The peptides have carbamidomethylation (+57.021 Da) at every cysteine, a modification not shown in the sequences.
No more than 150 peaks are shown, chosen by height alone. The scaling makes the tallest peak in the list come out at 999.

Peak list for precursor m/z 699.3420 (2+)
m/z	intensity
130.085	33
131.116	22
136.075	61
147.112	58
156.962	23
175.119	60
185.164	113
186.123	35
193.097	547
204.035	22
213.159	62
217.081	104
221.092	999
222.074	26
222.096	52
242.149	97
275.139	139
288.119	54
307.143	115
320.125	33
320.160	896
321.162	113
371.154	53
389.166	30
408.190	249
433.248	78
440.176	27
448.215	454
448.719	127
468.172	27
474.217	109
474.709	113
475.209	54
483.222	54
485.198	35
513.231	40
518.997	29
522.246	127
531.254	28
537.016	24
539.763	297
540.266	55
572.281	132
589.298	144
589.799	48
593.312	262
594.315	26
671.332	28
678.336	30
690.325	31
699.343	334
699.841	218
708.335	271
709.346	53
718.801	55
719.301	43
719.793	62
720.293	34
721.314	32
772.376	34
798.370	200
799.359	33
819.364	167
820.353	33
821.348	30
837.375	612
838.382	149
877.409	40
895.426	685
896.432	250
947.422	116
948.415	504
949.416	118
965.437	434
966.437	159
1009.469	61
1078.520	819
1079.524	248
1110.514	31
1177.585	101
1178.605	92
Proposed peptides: {"GYVLQEDGKTCK": 0.99}
Chemical formula: C59H96N16O21S | Theoretical neutral mass: 1396.6657 Da | Precursor error: +2.7 ppm | Explained intensity: 72% | Cleavages seen: 9 of 11 | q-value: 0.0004 | From protein: Fibrillin-2 (FBN2, P35556) | Species: Homo sapiens
Marked peaks: y1-NH3 at 130.085, imm Y at 136.075, y1 at 147.112, internal-VL-CO at 185.164, internal-GK at 186.123, a2 at 193.097, internal-VL at 213.159, b2 at 221.092, b2 M+1 at 222.096, internal-LQ at 242.149, y2 at 307.143, b3 at 320.160, b3 M+1 at 321.162, y3 at 408.190, b4 at 433.248, y8-H2O^2 at 474.217, y8-NH3^2 at 474.709, y8-NH3^2 M+1 at 475.209, y8^2 at 483.222, y9-NH3^2 at 531.254, y9^2 at 539.763, y9^2 M+1 at 540.266, y10^2 at 589.298, y10^2 M+1 at 589.799, y5 at 593.312, y5 M+1 at 594.315, precursor^2 at 699.343, precursor^2 M+1 at 699.841, y6 at 708.335, y7-H2O at 819.364, y7-NH3 at 820.353, y7 at 837.375, y7 M+1 at 838.382, y8-H2O at 947.422, y8-NH3 at 948.415, y8-NH3 M+1 at 949.416, y8 at 965.437, y8 M+1 at 966.437, y9 at 1078.520, y9 M+1 at 1079.524, y10 at 1177.585

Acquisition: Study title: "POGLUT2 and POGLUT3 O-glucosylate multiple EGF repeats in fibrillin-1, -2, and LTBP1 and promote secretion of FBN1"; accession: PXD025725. The sample under study is from Homo sapiens. Recorded for this sample: strain: HEK293T; material: recombinant protein purified from conditioned medium; genotype: wild type; protein: FBN2 C-terminal fragment. The protease used was trypsin. How were the spectra acquired? On Q Exactive, using HCD.